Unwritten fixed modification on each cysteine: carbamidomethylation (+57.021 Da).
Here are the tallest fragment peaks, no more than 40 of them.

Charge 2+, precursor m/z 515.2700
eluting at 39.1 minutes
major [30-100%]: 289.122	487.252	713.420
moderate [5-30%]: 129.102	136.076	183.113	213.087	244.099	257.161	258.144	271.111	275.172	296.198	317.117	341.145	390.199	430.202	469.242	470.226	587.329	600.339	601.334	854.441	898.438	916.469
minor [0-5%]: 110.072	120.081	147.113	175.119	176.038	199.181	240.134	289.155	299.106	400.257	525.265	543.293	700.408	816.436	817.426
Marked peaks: 147.113 y1 +K | 275.172 y2 +Q | 390.199 y3 +D | 487.252 y4 +P | 600.339 y5 +L | 713.420 y6 +L | 543.293 b4 | 257.161 y2-H2O | 258.144 y2-NH3 | 469.242 y4-H2O | 470.226 y4-NH3 | 129.102 a1 | 213.087 internal-PD | 341.145 internal-PDQ
Candidates:
  [Carbamyl]-ICLLPDQK (fairly confident, 90%)
Molecular formula: C44H76N12O14S | Theoretical neutral mass: 1028.5325 Da | Explained intensity: 57% | Backbone bonds with an ion: 6 of 7 | Taxon: Homo sapiens | Precursor neutral mass: 1028.525 Da | Order not shown by the fragments: I1-C2

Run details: The origin of the sample is Homo sapiens. The peptides result from digestion with trypsin. Ions fragmented via HCD.